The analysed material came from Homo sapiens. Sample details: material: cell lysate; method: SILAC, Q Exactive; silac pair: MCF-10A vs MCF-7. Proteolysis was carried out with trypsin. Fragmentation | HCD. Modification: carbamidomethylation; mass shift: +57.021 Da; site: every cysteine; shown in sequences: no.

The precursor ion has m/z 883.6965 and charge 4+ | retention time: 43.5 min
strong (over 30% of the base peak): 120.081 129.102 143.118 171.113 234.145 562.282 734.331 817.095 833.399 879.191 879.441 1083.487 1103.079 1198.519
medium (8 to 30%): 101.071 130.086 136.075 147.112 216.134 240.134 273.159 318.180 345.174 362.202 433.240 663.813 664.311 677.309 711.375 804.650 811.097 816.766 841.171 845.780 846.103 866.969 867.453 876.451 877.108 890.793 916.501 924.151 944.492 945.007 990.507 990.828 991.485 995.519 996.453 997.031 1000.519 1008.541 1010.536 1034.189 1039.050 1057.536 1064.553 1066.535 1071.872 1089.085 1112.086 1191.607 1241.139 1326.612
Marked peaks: 101.071 [immonium Q]; 120.081 [immonium F]; 129.102 [y1-H2O]; 130.086 [y1-NH3]; 136.075 [immonium Y]; 143.118 [a2]; 147.112 [y1]; 171.113 [b2]; 216.134 [y2-H2O]; 234.145 [y2]; 318.180 [b3]; 345.174 [y3-NH3]; 362.202 [y3]; 433.240 [y4]; 562.282 [y5]; 663.813 [y12 2+]; 664.311 [y12 2+ M+1]; 677.309 [y6]; 734.331 [y7]; 816.766 [b23 3+]; 817.095 [b23 3+ M+1]; 833.399 [y8]; 845.780 [b24 3+]; 866.969 [b16 2+]; 879.191 [precursor-NH3 4+]; 879.441 [precursor-NH3 4+ M+1]; 916.501 [b17 2+]; 945.007 [b18 2+]; 990.507 [b28 3+]; 996.453 [y9]; 1010.536 [b19 2+]; 1039.050 [b20 2+]; 1071.872 [y30 3+]; 1083.487 [y10]; 1103.079 [b21 2+]; 1198.519 [y11]; 1326.612 [y12]
Suggested sequence: AVFPSIVGRPRHQGVMVGMGQKDSYVGDEAQSK picked at isotope +1
Conf.: 0.90
Modifications: none
Molecular formula: C152H244N46O47S2
Calculated monoisotopic mass: 3529.7558 Da
Explained intensity: 77%
Backbone bonds with an ion: 19 of 32
Stretches of unproven order: A1-V2, P4-M16